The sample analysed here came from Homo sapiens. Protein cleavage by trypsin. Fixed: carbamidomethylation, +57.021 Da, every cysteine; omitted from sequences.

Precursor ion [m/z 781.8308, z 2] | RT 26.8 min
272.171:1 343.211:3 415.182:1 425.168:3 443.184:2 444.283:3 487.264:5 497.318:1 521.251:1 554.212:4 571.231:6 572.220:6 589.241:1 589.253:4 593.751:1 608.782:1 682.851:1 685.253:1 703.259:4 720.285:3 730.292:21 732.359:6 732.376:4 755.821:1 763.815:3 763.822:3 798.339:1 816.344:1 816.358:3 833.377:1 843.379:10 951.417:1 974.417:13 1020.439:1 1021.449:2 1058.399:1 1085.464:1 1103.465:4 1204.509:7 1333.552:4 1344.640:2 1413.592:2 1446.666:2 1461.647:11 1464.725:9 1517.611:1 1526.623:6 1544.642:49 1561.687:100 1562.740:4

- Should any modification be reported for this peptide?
  Yep: phosphorylation on Y8.

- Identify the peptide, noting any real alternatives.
  QTETEMLY[+79.9663]GSAPR
Conf.: 99%

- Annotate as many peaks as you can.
  y6 (730.292); y8 (974.417); y7 (843.379); y10 (1204.509); b5-NH3 (572.220); b5-H2O (571.231); y5 (487.264); y9 (1103.465); b6-NH3 (703.259); y11 (1333.552); b6 (720.285); y3 (343.211); b4-NH3 (443.184); b7 (833.377); b8-H2O (1058.399); y2 (272.171); b7-NH3 (816.344); b5 (589.241); y9-H2O (1085.464); y10-H2O++ (593.751)